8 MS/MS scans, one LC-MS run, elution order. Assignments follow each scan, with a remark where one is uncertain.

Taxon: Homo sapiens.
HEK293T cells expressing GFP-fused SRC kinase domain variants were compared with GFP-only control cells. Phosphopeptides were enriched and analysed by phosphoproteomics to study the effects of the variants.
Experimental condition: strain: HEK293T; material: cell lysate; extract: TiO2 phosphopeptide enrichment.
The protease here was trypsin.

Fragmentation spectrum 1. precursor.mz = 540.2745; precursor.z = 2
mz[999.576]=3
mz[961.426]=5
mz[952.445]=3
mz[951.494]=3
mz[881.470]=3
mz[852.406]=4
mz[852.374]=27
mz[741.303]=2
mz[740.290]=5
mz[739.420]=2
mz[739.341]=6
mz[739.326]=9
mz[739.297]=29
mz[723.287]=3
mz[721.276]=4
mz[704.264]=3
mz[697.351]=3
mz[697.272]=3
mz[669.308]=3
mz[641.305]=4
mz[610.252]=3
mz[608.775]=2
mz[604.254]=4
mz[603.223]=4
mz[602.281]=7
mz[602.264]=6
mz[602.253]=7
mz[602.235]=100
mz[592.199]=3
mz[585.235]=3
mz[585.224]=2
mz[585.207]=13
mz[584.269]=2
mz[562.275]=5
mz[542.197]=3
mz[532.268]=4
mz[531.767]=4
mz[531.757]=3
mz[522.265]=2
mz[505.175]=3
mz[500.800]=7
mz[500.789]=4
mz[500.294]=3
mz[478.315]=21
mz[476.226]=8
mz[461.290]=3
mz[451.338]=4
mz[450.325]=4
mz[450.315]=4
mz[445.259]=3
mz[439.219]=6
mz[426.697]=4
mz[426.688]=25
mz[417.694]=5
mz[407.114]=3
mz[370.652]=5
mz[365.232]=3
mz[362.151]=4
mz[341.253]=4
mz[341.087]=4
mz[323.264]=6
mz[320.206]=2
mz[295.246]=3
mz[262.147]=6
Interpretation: KVIHPY(ph)SR
Certainty: very high, 99%
Observed mass: 1078.534 Da
Ion assignments:
mz[999.576]=3 <?>
mz[961.426]=5 <?>
mz[952.445]=3 <?>
mz[951.494]=3 <?>
mz[881.470]=3 <?>
mz[852.406]=4 <?>
mz[852.374]=27 <y6>
mz[741.303]=2 <?>
mz[740.290]=5 <?>
mz[739.420]=2 <?>
mz[739.341]=6 <?>
mz[739.326]=9 <?>
mz[739.297]=29 <y5>
mz[723.287]=3 <?>
mz[721.276]=4 <y5-H2O>
mz[704.264]=3 <?>
mz[697.351]=3 <?>
mz[697.272]=3 <?>
mz[669.308]=3 <?>
mz[641.305]=4 <?>
mz[610.252]=3 <?>
mz[608.775]=2 <?>
mz[604.254]=4 <?>
mz[603.223]=4 <?>
mz[602.281]=7 <?>
mz[602.264]=6 <?>
mz[602.253]=7 <?>
mz[602.235]=100 <y4>
mz[592.199]=3 <?>
mz[585.235]=3 <?>
mz[585.224]=2 <?>
mz[585.207]=13 <y4-NH3>
mz[584.269]=2 <?>
mz[562.275]=5 <?>
mz[542.197]=3 <?>
mz[532.268]=4 <?>
mz[531.767]=4 <?>
mz[531.757]=3 <p-NH3^2+>
mz[522.265]=2 <?>
mz[505.175]=3 <y3>
mz[500.800]=7 <?>
mz[500.789]=4 <?>
mz[500.294]=3 <?>
mz[478.315]=21 <b4>
mz[476.226]=8 <y7^2+>
mz[461.290]=3 <b4-NH3>
mz[451.338]=4 <?>
mz[450.325]=4 <?>
mz[450.315]=4 <a4>
mz[445.259]=3 <?>
mz[439.219]=6 <?>
mz[426.697]=4 <?>
mz[426.688]=25 <y6^2+>
mz[417.694]=5 <y6-H2O^2+>
mz[407.114]=3 <?>
mz[370.652]=5 <?>
mz[365.232]=3 <?>
mz[362.151]=4 <?>
mz[341.253]=4 <b3>
mz[341.087]=4 <internal-PY(ph)>
mz[323.264]=6 <?>
mz[320.206]=2 <?>
mz[295.246]=3 <?>
mz[262.147]=6 <y2>

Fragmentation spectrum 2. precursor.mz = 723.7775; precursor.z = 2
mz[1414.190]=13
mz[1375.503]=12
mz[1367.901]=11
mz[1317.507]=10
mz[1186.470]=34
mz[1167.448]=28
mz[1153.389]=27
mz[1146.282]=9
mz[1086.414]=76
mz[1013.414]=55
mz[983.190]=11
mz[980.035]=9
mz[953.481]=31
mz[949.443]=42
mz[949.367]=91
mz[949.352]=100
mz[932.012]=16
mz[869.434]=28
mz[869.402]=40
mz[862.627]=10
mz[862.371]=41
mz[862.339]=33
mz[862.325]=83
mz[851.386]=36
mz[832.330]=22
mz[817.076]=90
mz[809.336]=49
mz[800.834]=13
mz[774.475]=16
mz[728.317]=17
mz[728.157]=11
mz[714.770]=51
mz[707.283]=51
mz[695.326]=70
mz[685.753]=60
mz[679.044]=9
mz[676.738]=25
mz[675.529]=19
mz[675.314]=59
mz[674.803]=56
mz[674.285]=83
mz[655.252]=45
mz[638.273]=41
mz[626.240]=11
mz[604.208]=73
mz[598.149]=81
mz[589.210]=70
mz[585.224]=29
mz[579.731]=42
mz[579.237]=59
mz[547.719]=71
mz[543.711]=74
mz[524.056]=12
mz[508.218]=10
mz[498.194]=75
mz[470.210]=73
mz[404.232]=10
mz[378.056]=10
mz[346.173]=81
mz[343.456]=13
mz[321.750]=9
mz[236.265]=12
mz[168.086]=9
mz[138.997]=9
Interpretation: SSDAHSSWY(ph)NGR
Certainty: high, 90%
Observed mass: 1445.540 Da
Ion assignments:
mz[1414.190]=13 <?>
mz[1375.503]=12 <?>
mz[1367.901]=11 <?>
mz[1317.507]=10 <?>
mz[1186.470]=34 <?>
mz[1167.448]=28 <?>
mz[1153.389]=27 <?>
mz[1146.282]=9 <?>
mz[1086.414]=76 <y8>
mz[1013.414]=55 <?>
mz[983.190]=11 <?>
mz[980.035]=9 <?>
mz[953.481]=31 <?>
mz[949.443]=42 <?>
mz[949.367]=91 <?>
mz[949.352]=100 <y7>
mz[932.012]=16 <?>
mz[869.434]=28 <?>
mz[869.402]=40 <?>
mz[862.627]=10 <?>
mz[862.371]=41 <?>
mz[862.339]=33 <?>
mz[862.325]=83 <y6>
mz[851.386]=36 <?>
mz[832.330]=22 <?>
mz[817.076]=90 <?>
mz[809.336]=49 <?>
mz[800.834]=13 <?>
mz[774.475]=16 <?>
mz[728.317]=17 <?>
mz[728.157]=11 <?>
mz[714.770]=51 <p-H2O^2+>
mz[707.283]=51 <?>
mz[695.326]=70 <?>
mz[685.753]=60 <?>
mz[679.044]=9 <?>
mz[676.738]=25 <?>
mz[675.529]=19 <?>
mz[675.314]=59 <?>
mz[674.803]=56 <?>
mz[674.285]=83 <?>
mz[655.252]=45 <?>
mz[638.273]=41 <?>
mz[626.240]=11 <?>
mz[604.208]=73 <?>
mz[598.149]=81 <?>
mz[589.210]=70 <y4>
mz[585.224]=29 <b6>
mz[579.731]=42 <?>
mz[579.237]=59 <y9^2+>
mz[547.719]=71 <?>
mz[543.711]=74 <y8^2+>
mz[524.056]=12 <?>
mz[508.218]=10 <?>
mz[498.194]=75 <b5>
mz[470.210]=73 <?>
mz[404.232]=10 <?>
mz[378.056]=10 <?>
mz[346.173]=81 <?>
mz[343.456]=13 <?>
mz[321.750]=9 <?>
mz[236.265]=12 <?>
mz[168.086]=9 <?>
mz[138.997]=9 <?>

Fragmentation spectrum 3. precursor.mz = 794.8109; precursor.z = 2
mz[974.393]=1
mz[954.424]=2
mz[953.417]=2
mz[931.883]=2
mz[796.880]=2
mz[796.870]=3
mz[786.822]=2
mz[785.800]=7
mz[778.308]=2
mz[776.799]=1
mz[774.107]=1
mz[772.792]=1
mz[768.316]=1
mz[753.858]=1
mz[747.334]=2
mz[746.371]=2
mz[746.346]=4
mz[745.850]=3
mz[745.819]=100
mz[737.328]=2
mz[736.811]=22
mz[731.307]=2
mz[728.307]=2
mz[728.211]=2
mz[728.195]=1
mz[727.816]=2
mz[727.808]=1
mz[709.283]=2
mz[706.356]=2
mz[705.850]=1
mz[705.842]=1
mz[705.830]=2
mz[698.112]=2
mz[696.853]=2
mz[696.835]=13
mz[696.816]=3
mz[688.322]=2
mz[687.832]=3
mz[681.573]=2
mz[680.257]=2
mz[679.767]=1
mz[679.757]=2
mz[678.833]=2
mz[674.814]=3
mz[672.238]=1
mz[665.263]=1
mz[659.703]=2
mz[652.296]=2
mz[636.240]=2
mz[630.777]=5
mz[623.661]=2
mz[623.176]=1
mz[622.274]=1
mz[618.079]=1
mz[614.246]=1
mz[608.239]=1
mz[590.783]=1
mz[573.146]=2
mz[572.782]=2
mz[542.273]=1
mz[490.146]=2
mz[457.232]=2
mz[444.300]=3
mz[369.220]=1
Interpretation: TESGY(ph)GSESS(ph)LRR
Certainty: very low, 20%
Other candidates: TESGY(ph)GSES(ph)SLRR, very low, 20%; TESGYGSES(ph)S(ph)LRR, very low, 15%; TESGY(ph)GS(ph)ESSLRR, very low, 10%
The fragments leave the site open.
Observed mass: 1587.607 Da
Ion assignments for the leading candidate:
mz[974.393]=1 <?>
mz[954.424]=2 <?>
mz[953.417]=2 <y8-H2O>
mz[931.883]=2 <?>
mz[796.880]=2 <?>
mz[796.870]=3 <?>
mz[786.822]=2 <?>
mz[785.800]=7 <p-H2O^2+>
mz[778.308]=2 <?>
mz[776.799]=1 <?>
mz[774.107]=1 <?>
mz[772.792]=1 <?>
mz[768.316]=1 <?>
mz[753.858]=1 <?>
mz[747.334]=2 <?>
mz[746.371]=2 <?>
mz[746.346]=4 <?>
mz[745.850]=3 <?>
mz[745.819]=100 <p-H3PO4^2+>
mz[737.328]=2 <?>
mz[736.811]=22 <?>
mz[731.307]=2 <?>
mz[728.307]=2 <?>
mz[728.211]=2 <?>
mz[728.195]=1 <?>
mz[727.816]=2 <?>
mz[727.808]=1 <?>
mz[709.283]=2 <?>
mz[706.356]=2 <?>
mz[705.850]=1 <?>
mz[705.842]=1 <?>
mz[705.830]=2 <?>
mz[698.112]=2 <?>
mz[696.853]=2 <?>
mz[696.835]=13 <?>
mz[696.816]=3 <?>
mz[688.322]=2 <?>
mz[687.832]=3 <?>
mz[681.573]=2 <?>
mz[680.257]=2 <y11^2+ isotope>
mz[679.767]=1 <?>
mz[679.757]=2 <y11^2+>
mz[678.833]=2 <?>
mz[674.814]=3 <?>
mz[672.238]=1 <?>
mz[665.263]=1 <?>
mz[659.703]=2 <?>
mz[652.296]=2 <?>
mz[636.240]=2 <y10^2+>
mz[630.777]=5 <y11-H3PO4^2+>
mz[623.661]=2 <?>
mz[623.176]=1 <?>
mz[622.274]=1 <?>
mz[618.079]=1 <?>
mz[614.246]=1 <?>
mz[608.239]=1 <?>
mz[590.783]=1 <?>
mz[573.146]=2 <?>
mz[572.782]=2 <?>
mz[542.273]=1 <?>
mz[490.146]=2 <?>
mz[457.232]=2 <?>
mz[444.300]=3 <y3>
mz[369.220]=1 <?>

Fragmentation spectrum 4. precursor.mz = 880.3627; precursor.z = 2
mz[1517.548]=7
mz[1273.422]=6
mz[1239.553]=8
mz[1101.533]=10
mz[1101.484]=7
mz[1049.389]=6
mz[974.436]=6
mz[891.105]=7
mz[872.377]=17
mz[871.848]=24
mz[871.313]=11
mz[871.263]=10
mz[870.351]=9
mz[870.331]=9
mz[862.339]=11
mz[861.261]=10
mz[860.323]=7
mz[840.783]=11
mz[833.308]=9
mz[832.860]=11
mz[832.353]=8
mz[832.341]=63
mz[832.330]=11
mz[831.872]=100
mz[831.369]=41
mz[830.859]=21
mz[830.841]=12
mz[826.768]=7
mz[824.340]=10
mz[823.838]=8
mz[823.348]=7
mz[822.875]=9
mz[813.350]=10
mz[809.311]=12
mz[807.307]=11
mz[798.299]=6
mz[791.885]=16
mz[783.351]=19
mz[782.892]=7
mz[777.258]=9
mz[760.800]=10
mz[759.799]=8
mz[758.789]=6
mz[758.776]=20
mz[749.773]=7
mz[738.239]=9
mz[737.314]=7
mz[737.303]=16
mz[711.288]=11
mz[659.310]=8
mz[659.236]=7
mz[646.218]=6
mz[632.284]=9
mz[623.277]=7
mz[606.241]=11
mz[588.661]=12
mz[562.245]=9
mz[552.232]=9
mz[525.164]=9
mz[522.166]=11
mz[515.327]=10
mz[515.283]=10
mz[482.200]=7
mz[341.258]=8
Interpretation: (pyro)-QKS(ph)DHGAY(ph)SQSPAIK
Certainty: low, 50%
Other candidates: (pyro)-QKSDHGAY(ph)S(ph)QSPAIK, very low, 25%; (pyro)-QKS(ph)DHGAYS(ph)QSPAIK, very low, 5%; (pyro)-QKSDHGAY(ph)SQS(ph)PAIK, very low, 5%
The fragments leave the site open.
Observed mass: 1758.711 Da
Ion assignments for the leading candidate:
mz[1517.548]=7 <?>
mz[1273.422]=6 <?>
mz[1239.553]=8 <?>
mz[1101.533]=10 <?>
mz[1101.484]=7 <y10>
mz[1049.389]=6 <?>
mz[974.436]=6 <?>
mz[891.105]=7 <?>
mz[872.377]=17 <?>
mz[871.848]=24 <p-NH3^2+>
mz[871.313]=11 <?>
mz[871.263]=10 <?>
mz[870.351]=9 <?>
mz[870.331]=9 <?>
mz[862.339]=11 <?>
mz[861.261]=10 <?>
mz[860.323]=7 <?>
mz[840.783]=11 <?>
mz[833.308]=9 <?>
mz[832.860]=11 <?>
mz[832.353]=8 <?>
mz[832.341]=63 <?>
mz[832.330]=11 <?>
mz[831.872]=100 <?>
mz[831.369]=41 <p-H3PO4^2+>
mz[830.859]=21 <?>
mz[830.841]=12 <?>
mz[826.768]=7 <?>
mz[824.340]=10 <?>
mz[823.838]=8 <?>
mz[823.348]=7 <?>
mz[822.875]=9 <?>
mz[813.350]=10 <?>
mz[809.311]=12 <?>
mz[807.307]=11 <b14^2+>
mz[798.299]=6 <b14-H2O^2+>
mz[791.885]=16 <?>
mz[783.351]=19 <?>
mz[782.892]=7 <?>
mz[777.258]=9 <?>
mz[760.800]=10 <y13^2+>
mz[759.799]=8 <?>
mz[758.789]=6 <?>
mz[758.776]=20 <?>
mz[749.773]=7 <?>
mz[738.239]=9 <?>
mz[737.314]=7 <?>
mz[737.303]=16 <?>
mz[711.288]=11 <?>
mz[659.310]=8 <?>
mz[659.236]=7 <b5>
mz[646.218]=6 <?>
mz[632.284]=9 <?>
mz[623.277]=7 <?>
mz[606.241]=11 <?>
mz[588.661]=12 <?>
mz[562.245]=9 <?>
mz[552.232]=9 <?>
mz[525.164]=9 <?>
mz[522.166]=11 <b4>
mz[515.327]=10 <y5>
mz[515.283]=10 <?>
mz[482.200]=7 <?>
mz[341.258]=8 <?>

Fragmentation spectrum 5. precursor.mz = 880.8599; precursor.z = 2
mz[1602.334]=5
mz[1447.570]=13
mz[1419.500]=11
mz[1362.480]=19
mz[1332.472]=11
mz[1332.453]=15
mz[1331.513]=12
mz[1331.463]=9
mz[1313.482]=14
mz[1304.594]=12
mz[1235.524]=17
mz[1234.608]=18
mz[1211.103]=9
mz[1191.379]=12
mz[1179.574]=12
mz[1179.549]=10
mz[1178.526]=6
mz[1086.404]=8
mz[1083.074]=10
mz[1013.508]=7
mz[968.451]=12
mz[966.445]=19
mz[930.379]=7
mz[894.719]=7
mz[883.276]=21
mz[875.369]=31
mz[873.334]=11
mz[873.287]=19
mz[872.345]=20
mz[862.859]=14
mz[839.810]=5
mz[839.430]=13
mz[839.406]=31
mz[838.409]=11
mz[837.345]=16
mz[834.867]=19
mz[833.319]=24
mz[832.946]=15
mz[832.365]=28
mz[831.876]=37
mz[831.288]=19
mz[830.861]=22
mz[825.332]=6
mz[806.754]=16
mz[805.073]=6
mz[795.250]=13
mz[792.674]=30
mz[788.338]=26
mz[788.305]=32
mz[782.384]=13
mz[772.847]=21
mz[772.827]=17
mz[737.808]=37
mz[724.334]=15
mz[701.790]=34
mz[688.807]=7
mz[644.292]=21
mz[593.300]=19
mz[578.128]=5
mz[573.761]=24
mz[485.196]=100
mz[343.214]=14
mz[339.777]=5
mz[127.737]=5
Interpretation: SEAAGS(ph)PDQGSTYSPAR
Certainty: high, 85%
Other candidates: S(ph)EAAGSPDQGSTYSPAR, very low, 10%
The fragments leave the site open.
Observed mass: 1759.705 Da
Ion assignments for the leading candidate:
mz[1602.334]=5 <?>
mz[1447.570]=13 <?>
mz[1419.500]=11 <?>
mz[1362.480]=19 <?>
mz[1332.472]=11 <b13 isotope>
mz[1332.453]=15 <?>
mz[1331.513]=12 <?>
mz[1331.463]=9 <b13>
mz[1313.482]=14 <b13-H2O>
mz[1304.594]=12 <y13-H3PO4>
mz[1235.524]=17 <?>
mz[1234.608]=18 <?>
mz[1211.103]=9 <?>
mz[1191.379]=12 <?>
mz[1179.574]=12 <?>
mz[1179.549]=10 <?>
mz[1178.526]=6 <y11>
mz[1086.404]=8 <?>
mz[1083.074]=10 <?>
mz[1013.508]=7 <?>
mz[968.451]=12 <?>
mz[966.445]=19 <y9>
mz[930.379]=7 <?>
mz[894.719]=7 <?>
mz[883.276]=21 <?>
mz[875.369]=31 <?>
mz[873.334]=11 <?>
mz[873.287]=19 <?>
mz[872.345]=20 <p-NH3^2+>
mz[862.859]=14 <?>
mz[839.810]=5 <?>
mz[839.430]=13 <?>
mz[839.406]=31 <?>
mz[838.409]=11 <y8>
mz[837.345]=16 <y16^2+>
mz[834.867]=19 <?>
mz[833.319]=24 <?>
mz[832.946]=15 <?>
mz[832.365]=28 <?>
mz[831.876]=37 <p-H3PO4^2+>
mz[831.288]=19 <?>
mz[830.861]=22 <?>
mz[825.332]=6 <b9-H3PO4>
mz[806.754]=16 <?>
mz[805.073]=6 <?>
mz[795.250]=13 <b8>
mz[792.674]=30 <?>
mz[788.338]=26 <?>
mz[788.305]=32 <?>
mz[782.384]=13 <?>
mz[772.847]=21 <?>
mz[772.827]=17 <y15^2+>
mz[737.808]=37 <?>
mz[724.334]=15 <?>
mz[701.790]=34 <y13^2+>
mz[688.807]=7 <?>
mz[644.292]=21 <?>
mz[593.300]=19 <y5>
mz[578.128]=5 <?>
mz[573.761]=24 <?>
mz[485.196]=100 <b6-H3PO4>
mz[343.214]=14 <y3>
mz[339.777]=5 <?>
mz[127.737]=5 <?>

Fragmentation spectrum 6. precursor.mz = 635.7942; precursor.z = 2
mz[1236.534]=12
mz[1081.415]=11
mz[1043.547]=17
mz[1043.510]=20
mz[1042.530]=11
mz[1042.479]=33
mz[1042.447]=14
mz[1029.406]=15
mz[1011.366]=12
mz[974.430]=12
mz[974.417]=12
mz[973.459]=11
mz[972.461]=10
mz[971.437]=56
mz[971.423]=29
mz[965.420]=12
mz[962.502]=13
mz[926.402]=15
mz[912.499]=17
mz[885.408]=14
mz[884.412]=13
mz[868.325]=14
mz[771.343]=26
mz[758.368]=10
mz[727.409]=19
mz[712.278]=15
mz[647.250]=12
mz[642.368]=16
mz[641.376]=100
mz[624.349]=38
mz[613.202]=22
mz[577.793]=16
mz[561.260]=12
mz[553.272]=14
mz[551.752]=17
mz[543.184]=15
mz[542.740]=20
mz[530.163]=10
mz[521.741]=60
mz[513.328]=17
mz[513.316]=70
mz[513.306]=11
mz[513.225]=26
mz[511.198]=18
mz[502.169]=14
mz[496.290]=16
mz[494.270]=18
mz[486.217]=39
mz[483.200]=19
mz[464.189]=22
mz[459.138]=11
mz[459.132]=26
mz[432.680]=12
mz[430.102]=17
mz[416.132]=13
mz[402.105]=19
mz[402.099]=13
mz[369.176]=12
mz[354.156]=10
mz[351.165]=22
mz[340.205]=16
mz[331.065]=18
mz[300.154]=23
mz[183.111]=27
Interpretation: EVASY(ph)QPLQR
Certainty: very high, 99%
Observed mass: 1269.574 Da
Ion assignments:
mz[1236.534]=12 <?>
mz[1081.415]=11 <?>
mz[1043.547]=17 <?>
mz[1043.510]=20 <?>
mz[1042.530]=11 <?>
mz[1042.479]=33 <y8>
mz[1042.447]=14 <?>
mz[1029.406]=15 <?>
mz[1011.366]=12 <?>
mz[974.430]=12 <?>
mz[974.417]=12 <?>
mz[973.459]=11 <?>
mz[972.461]=10 <?>
mz[971.437]=56 <y7>
mz[971.423]=29 <?>
mz[965.420]=12 <?>
mz[962.502]=13 <?>
mz[926.402]=15 <?>
mz[912.499]=17 <?>
mz[885.408]=14 <y6 isotope>
mz[884.412]=13 <y6>
mz[868.325]=14 <?>
mz[771.343]=26 <?>
mz[758.368]=10 <?>
mz[727.409]=19 <?>
mz[712.278]=15 <?>
mz[647.250]=12 <?>
mz[642.368]=16 <?>
mz[641.376]=100 <y5>
mz[624.349]=38 <y5-NH3>
mz[613.202]=22 <?>
mz[577.793]=16 <?>
mz[561.260]=12 <?>
mz[553.272]=14 <?>
mz[551.752]=17 <?>
mz[543.184]=15 <?>
mz[542.740]=20 <?>
mz[530.163]=10 <internal-ASY(ph)Q>
mz[521.741]=60 <y8^2+>
mz[513.328]=17 <?>
mz[513.316]=70 <y4>
mz[513.306]=11 <?>
mz[513.225]=26 <y8-NH3^2+>
mz[511.198]=18 <?>
mz[502.169]=14 <?>
mz[496.290]=16 <y4-NH3>
mz[494.270]=18 <?>
mz[486.217]=39 <y7^2+>
mz[483.200]=19 <?>
mz[464.189]=22 <?>
mz[459.138]=11 <?>
mz[459.132]=26 <internal-SY(ph)Q>
mz[432.680]=12 <?>
mz[430.102]=17 <?>
mz[416.132]=13 <?>
mz[402.105]=19 <internal-ASY(ph)>
mz[402.099]=13 <?>
mz[369.176]=12 <b4-H2O>
mz[354.156]=10 <?>
mz[351.165]=22 <?>
mz[340.205]=16 <?>
mz[331.065]=18 <?>
mz[300.154]=23 <b3>
mz[183.111]=27 <?>

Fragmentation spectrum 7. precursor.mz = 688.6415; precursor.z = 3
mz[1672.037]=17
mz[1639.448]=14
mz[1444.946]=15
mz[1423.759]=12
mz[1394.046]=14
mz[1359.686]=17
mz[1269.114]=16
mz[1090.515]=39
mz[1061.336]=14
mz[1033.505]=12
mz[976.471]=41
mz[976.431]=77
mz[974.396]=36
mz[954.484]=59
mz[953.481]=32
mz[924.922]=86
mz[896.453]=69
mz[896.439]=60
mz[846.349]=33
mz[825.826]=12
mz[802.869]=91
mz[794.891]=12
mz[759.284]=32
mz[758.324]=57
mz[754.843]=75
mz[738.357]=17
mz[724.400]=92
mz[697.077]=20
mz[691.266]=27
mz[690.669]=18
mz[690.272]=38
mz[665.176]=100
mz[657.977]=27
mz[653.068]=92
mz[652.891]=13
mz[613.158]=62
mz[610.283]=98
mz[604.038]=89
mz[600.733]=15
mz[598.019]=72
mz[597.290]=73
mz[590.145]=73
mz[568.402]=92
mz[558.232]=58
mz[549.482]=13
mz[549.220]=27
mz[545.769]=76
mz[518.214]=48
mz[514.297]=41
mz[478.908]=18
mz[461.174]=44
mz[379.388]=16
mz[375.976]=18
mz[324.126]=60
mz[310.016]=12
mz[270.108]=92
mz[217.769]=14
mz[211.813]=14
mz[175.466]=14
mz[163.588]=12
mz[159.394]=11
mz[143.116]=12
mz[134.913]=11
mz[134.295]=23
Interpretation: LREPLDGDGHESAEPY(ph)AK
Certainty: high, 90%
Observed mass: 2062.903 Da
Ion assignments:
mz[1672.037]=17 <?>
mz[1639.448]=14 <?>
mz[1444.946]=15 <?>
mz[1423.759]=12 <?>
mz[1394.046]=14 <?>
mz[1359.686]=17 <?>
mz[1269.114]=16 <?>
mz[1090.515]=39 <b10>
mz[1061.336]=14 <?>
mz[1033.505]=12 <?>
mz[976.471]=41 <?>
mz[976.431]=77 <?>
mz[974.396]=36 <y8>
mz[954.484]=59 <?>
mz[953.481]=32 <b9>
mz[924.922]=86 <?>
mz[896.453]=69 <b8>
mz[896.439]=60 <?>
mz[846.349]=33 <?>
mz[825.826]=12 <?>
mz[802.869]=91 <?>
mz[794.891]=12 <?>
mz[759.284]=32 <?>
mz[758.324]=57 <y6>
mz[754.843]=75 <?>
mz[738.357]=17 <?>
mz[724.400]=92 <b6>
mz[697.077]=20 <?>
mz[691.266]=27 <?>
mz[690.669]=18 <?>
mz[690.272]=38 <?>
mz[665.176]=100 <?>
mz[657.977]=27 <?>
mz[653.068]=92 <?>
mz[652.891]=13 <?>
mz[613.158]=62 <?>
mz[610.283]=98 <b11^2+>
mz[604.038]=89 <?>
mz[600.733]=15 <?>
mz[598.019]=72 <?>
mz[597.290]=73 <?>
mz[590.145]=73 <?>
mz[568.402]=92 <?>
mz[558.232]=58 <y4>
mz[549.482]=13 <?>
mz[549.220]=27 <?>
mz[545.769]=76 <b10^2+>
mz[518.214]=48 <?>
mz[514.297]=41 <?>
mz[478.908]=18 <?>
mz[461.174]=44 <y3>
mz[379.388]=16 <?>
mz[375.976]=18 <?>
mz[324.126]=60 <?>
mz[310.016]=12 <?>
mz[270.108]=92 <?>
mz[217.769]=14 <?>
mz[211.813]=14 <?>
mz[175.466]=14 <?>
mz[163.588]=12 <?>
mz[159.394]=11 <?>
mz[143.116]=12 <?>
mz[134.913]=11 <?>
mz[134.295]=23 <?>

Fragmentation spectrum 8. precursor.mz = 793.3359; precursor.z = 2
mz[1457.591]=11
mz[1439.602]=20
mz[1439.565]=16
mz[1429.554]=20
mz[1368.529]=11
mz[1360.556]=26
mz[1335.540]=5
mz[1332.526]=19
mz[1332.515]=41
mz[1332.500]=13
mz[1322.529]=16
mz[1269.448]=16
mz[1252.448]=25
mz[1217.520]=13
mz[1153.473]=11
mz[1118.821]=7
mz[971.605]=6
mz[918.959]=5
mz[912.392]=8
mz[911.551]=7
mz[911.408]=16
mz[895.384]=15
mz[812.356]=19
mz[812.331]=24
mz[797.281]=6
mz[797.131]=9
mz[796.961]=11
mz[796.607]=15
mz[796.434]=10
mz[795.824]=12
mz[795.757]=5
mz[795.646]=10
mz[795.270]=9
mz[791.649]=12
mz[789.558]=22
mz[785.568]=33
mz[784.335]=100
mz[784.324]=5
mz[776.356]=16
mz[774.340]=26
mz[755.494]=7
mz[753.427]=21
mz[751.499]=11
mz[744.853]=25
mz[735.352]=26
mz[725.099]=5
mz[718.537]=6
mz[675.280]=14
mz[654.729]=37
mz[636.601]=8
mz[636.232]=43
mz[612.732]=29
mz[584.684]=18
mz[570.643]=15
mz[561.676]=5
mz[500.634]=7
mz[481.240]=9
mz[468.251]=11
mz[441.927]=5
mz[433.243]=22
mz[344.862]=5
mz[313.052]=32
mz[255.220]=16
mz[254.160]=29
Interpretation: RPDVTY(ph)VY(ph)DVAK
Certainty: very high, 98%
Observed mass: 1584.657 Da
Ion assignments:
mz[1457.591]=11 <?>
mz[1439.602]=20 <?>
mz[1439.565]=16 <b11>
mz[1429.554]=20 <y11>
mz[1368.529]=11 <b10>
mz[1360.556]=26 <?>
mz[1335.540]=5 <?>
mz[1332.526]=19 <?>
mz[1332.515]=41 <y10>
mz[1332.500]=13 <?>
mz[1322.529]=16 <?>
mz[1269.448]=16 <b9>
mz[1252.448]=25 <b9-NH3>
mz[1217.520]=13 <?>
mz[1153.473]=11 <?>
mz[1118.821]=7 <?>
mz[971.605]=6 <?>
mz[918.959]=5 <?>
mz[912.392]=8 <?>
mz[911.551]=7 <?>
mz[911.408]=16 <b7>
mz[895.384]=15 <?>
mz[812.356]=19 <?>
mz[812.331]=24 <b6>
mz[797.281]=6 <?>
mz[797.131]=9 <?>
mz[796.961]=11 <?>
mz[796.607]=15 <?>
mz[796.434]=10 <?>
mz[795.824]=12 <?>
mz[795.757]=5 <?>
mz[795.646]=10 <?>
mz[795.270]=9 <?>
mz[791.649]=12 <?>
mz[789.558]=22 <?>
mz[785.568]=33 <?>
mz[784.335]=100 <p-H2O^2+>
mz[784.324]=5 <?>
mz[776.356]=16 <?>
mz[774.340]=26 <y6>
mz[755.494]=7 <?>
mz[753.427]=21 <?>
mz[751.499]=11 <?>
mz[744.853]=25 <?>
mz[735.352]=26 <?>
mz[725.099]=5 <?>
mz[718.537]=6 <?>
mz[675.280]=14 <y5>
mz[654.729]=37 <?>
mz[636.601]=8 <?>
mz[636.232]=43 <?>
mz[612.732]=29 <?>
mz[584.684]=18 <?>
mz[570.643]=15 <?>
mz[561.676]=5 <?>
mz[500.634]=7 <?>
mz[481.240]=9 <?>
mz[468.251]=11 <b4>
mz[441.927]=5 <?>
mz[433.243]=22 <?>
mz[344.862]=5 <?>
mz[313.052]=32 <?>
mz[255.220]=16 <?>
mz[254.160]=29 <b2>